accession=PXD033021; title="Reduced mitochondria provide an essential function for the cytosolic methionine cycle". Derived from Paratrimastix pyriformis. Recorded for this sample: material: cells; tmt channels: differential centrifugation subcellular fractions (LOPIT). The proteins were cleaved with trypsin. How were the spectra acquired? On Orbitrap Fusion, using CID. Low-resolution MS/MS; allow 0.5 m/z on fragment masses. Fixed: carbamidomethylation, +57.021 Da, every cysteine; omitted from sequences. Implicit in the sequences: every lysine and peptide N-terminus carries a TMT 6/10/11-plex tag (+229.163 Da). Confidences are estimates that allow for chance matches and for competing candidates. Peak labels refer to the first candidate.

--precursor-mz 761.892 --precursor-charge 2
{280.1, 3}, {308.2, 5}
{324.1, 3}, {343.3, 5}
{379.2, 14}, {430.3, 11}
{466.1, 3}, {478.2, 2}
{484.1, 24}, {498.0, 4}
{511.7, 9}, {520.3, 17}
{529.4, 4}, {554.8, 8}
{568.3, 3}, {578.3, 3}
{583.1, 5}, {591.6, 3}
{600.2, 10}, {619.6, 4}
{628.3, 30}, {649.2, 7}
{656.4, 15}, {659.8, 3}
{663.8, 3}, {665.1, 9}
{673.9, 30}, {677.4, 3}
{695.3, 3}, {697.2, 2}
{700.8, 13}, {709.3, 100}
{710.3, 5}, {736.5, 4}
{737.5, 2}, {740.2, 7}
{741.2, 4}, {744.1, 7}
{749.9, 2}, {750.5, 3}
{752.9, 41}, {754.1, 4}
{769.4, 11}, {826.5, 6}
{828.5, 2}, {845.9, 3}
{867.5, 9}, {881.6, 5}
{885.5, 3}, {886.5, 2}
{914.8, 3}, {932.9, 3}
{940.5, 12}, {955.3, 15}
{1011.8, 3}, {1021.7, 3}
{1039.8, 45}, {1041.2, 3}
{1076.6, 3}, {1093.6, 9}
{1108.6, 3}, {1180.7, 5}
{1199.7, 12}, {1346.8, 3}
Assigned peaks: 324.1 [y3], 343.3 [b1], 430.3 [b2], 466.1 [y4-H2O], 484.1 [y4], 656.4 [b4], 697.2 [y6], 752.9 [prec-H2O(2+)], 769.4 [b5], 826.5 [b6], 867.5 [y8], 940.5 [b7], 1021.7 [b8-H2O], 1039.8 [b8], 1093.6 [y10], 1180.7 [y11], 1199.7 [b9], 1346.8 [b10]
Best match: LSPELGNVCFAS (confidence 0.99)
PTMs: only the fixed ones
Chemical formula: C64[13C]4H108N15[15N]O21S
Monoisotopic mass: 1521.7700 Da
Explained intensity: 36%
Backbone bonds with an ion: 9 of 11
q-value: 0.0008
Protein match: Small nuclear ribonucleoprotein component (PAPYR_3939, A0ABQ8UKZ9)
Protein positions: 323-334
Species: Paratrimastix pyriformis
Observed mass: 1521.769 Da